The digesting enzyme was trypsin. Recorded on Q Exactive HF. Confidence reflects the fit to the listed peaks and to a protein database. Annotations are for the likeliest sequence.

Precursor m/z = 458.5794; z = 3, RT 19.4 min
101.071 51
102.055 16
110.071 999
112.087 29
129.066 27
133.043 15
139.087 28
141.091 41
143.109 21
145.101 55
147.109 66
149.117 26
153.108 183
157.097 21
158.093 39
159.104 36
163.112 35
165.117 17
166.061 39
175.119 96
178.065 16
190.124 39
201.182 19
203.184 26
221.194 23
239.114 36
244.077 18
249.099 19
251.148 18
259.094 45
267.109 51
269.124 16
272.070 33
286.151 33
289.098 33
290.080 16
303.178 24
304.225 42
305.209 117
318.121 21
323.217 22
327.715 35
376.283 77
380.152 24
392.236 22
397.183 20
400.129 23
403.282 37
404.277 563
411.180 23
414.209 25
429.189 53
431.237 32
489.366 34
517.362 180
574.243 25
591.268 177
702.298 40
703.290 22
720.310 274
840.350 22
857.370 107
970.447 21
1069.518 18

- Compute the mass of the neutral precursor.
  1372.716 Da; that is (m/z − 1.00728) times 3.

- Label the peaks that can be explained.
  175.12 y1, 303.18 y2, 431.24 y3, 591.27 y4, 720.31 y5, 857.37 y6, 429.19 y6^2, 970.45 y7, 404.28 b1, 517.36 b2, 327.72 b3^2, 392.24 b4^2, 158.09 y1-17, 286.15 y2-17, 414.21 y3-17, 574.24 y4-17, 702.30 y5-18, 703.29 y5-17, 840.35 y6-17, 376.28 a1, 489.37 a2, 239.11 internal-HE-28, 249.10 internal-HE-18, 251.15 internal-IH, 267.11 internal-HE, 272.07 internal-EC[Carbamidomethyl]-18, 289.10 internal-C[Carbamidomethyl]Q, 290.08 internal-EC[Carbamidomethyl], 101.07 imm. Q, 102.06 imm. E, 110.07 imm. H, 112.09 imm. R-17, 133.04 imm. C(cam)

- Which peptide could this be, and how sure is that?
    [iTRAQ8plex]-VIHEC[Carbamidomethyl]QQR (prob. 99%)

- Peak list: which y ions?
  y1, y2, y3, y4, y5, y6 and y7.

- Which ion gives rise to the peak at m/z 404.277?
  Assignment for m/z 404.277: b1, i.e. the first residue (V), charge 1+.

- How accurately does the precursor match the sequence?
  The calculated m/z equals 458.5802; accordingly, the error equals -1.8 ppm.

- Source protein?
  Cullin-2 (CUL2, A0A452EDL2), residues 262 to 269 (not unique: other genes encoding it, 1).